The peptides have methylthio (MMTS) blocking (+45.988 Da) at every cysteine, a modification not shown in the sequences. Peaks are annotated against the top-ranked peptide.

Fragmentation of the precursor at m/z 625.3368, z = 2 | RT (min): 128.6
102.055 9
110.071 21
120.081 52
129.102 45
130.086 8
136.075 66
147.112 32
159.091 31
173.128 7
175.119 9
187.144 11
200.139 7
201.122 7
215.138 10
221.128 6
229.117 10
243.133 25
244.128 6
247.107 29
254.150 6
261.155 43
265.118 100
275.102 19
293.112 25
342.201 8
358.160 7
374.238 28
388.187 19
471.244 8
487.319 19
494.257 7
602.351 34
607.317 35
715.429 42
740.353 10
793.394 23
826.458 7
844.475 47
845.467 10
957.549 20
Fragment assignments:
147.112 y1+ +K
261.155 y2+ +N
374.238 y3+ +L
487.319 y4+ +I
602.351 y5+ +D
715.429 y6+ +L
844.475 y7+ +E
957.549 y8+ +I
293.112 b2+ +EY
129.102 y1-H2O+
130.086 y1-NH3+
244.128 y2-NH3+
826.458 y7-H2O+
275.102 b2-H2O+
388.187 b3-H2O+
102.055 a1+
265.118 a2+
201.122 LD-CO internal
215.138 IE-CO internal
229.117 LD internal
243.133 IE internal
342.201 LDI internal
358.160 ELD internal
471.244 IELD internal
136.075 imm Y
Top candidate: EYIELDILNK, 0.99
Elemental formula: C57H92N12O19
Explained intensity: 71%
Protein match: Mediator of RNA polymerase II transcription subunit 17 (SRB4, P32569)
Organism: Saccharomyces cerevisiae
Precursor neutral mass: 1248.659 Da

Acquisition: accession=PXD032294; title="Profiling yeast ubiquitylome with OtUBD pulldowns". Derived from Saccharomyces cerevisiae. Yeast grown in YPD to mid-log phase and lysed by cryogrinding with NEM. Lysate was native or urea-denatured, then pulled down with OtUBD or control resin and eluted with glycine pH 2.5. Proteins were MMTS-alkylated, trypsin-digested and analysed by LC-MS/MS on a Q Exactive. Experimental condition: material: whole cell lysate, affinity pulldown eluate; medium: YPD; time: mid-exponential phase. Digestion enzyme: trypsin. The experiment used Q Exactive as its mass spectrometer.